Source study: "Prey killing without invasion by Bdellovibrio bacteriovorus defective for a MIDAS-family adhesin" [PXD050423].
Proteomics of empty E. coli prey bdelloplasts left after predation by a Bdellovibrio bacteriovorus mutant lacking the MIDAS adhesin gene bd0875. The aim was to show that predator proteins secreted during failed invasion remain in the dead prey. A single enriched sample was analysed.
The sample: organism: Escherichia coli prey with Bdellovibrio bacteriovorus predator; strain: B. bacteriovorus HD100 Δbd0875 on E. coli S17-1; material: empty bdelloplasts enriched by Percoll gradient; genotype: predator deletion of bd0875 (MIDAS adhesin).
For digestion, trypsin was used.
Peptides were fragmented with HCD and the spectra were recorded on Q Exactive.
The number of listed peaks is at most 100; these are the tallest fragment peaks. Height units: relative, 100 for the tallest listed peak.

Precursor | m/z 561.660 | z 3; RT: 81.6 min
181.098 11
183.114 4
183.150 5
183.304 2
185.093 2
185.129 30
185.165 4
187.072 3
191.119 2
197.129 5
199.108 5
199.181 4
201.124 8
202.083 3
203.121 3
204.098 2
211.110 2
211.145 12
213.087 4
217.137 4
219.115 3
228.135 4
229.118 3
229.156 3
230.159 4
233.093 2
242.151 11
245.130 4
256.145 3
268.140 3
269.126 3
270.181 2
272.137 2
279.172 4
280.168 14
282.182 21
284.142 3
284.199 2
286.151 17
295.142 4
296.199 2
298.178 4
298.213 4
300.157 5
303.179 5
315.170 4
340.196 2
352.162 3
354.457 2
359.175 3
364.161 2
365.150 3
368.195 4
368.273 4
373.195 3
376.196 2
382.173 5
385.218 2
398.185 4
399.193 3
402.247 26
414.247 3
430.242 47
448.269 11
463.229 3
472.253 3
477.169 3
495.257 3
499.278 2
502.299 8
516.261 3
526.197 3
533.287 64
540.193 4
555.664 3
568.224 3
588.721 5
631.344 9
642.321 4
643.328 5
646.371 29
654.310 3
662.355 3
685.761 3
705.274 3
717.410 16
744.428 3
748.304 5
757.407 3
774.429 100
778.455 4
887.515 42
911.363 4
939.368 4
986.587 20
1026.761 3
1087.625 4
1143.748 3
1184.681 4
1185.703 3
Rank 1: ALISNPTVIGAIMVQR (0.99)
Mods: none
Theoretical neutral mass: 1681.9549 Da
Explained intensity: 59%
Backbone bonds with an ion: 12 of 15
Observed mass: 1681.958 Da
Residues the ladder does not order: A1-L2, S4-N5, Q15-R16
What each peak is: 181.10 = int(PT-H2O), 183.11 = int(IS-H2O), 185.13 = b2, 199.11 = int(PT), 201.12 = int(IS), 202.08 = int(SN), 217.14 = int(IM-CO), 228.14 = int(VQ), 242.15 = int(IGA), 245.13 = int(IM), 270.18 = int(VIG), 280.17 = int(PTV-H2O), 286.15 = y2-NH3, 298.18 = int(PTV), 298.21 = b3, 303.18 = y2, 359.18 = int(MVQ), 385.22 = y3-NH3, 402.25 = y3, 516.26 = y4-NH3, 533.29 = y4, 646.37 = y5, 717.41 = y6, 757.41 = y7-NH3, 774.43 = y7, 778.46 = b8-H2O, 887.52 = y8, 986.59 = y9, 1087.63 = y10, 1184.68 = y11